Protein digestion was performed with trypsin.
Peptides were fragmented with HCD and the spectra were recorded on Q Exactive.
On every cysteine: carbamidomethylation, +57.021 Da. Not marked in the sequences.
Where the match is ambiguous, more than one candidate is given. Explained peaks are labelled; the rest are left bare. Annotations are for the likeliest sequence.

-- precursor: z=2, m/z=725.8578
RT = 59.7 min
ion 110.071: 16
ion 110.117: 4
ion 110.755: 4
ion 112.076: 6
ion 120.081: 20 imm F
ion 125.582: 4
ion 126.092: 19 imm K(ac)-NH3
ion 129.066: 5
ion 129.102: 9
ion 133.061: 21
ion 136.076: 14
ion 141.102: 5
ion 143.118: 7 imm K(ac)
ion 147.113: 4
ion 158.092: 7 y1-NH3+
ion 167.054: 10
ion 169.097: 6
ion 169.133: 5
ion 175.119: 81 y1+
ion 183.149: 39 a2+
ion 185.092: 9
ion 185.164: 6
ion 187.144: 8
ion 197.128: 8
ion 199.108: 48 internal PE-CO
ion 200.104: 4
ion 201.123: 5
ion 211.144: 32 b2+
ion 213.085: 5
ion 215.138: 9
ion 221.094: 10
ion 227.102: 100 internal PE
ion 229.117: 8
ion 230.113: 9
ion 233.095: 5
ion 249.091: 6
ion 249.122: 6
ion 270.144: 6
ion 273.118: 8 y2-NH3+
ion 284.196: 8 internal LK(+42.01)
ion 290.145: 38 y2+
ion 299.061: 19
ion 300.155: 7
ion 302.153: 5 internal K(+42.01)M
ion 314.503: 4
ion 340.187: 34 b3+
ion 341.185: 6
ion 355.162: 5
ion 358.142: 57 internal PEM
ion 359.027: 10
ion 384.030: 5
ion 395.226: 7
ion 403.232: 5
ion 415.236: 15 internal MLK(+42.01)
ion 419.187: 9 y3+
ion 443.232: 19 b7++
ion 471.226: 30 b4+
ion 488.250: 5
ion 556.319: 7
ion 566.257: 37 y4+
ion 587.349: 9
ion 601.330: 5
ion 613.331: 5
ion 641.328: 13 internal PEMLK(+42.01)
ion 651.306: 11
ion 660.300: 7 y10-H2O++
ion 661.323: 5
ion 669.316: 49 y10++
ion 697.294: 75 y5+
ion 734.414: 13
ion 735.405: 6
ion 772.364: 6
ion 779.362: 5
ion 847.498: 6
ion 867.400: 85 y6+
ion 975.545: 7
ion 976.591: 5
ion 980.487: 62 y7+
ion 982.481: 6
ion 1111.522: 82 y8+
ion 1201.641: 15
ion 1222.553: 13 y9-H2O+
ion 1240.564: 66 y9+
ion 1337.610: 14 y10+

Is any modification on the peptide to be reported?
Yes, modified as follows: acetylation on K6.

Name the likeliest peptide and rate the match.
LPEMLK(+42.01)MFEDR
How sure: 90%

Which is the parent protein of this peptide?
Glutathione S-transferase class-mu 26 kDa isozyme (P08515, Schistosoma japonicum), residues 126 to 136.

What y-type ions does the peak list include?
y1, y2, y3, y4, y5, y6, y7, y8, y9 and y10.

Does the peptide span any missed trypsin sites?
Missed sites: 0.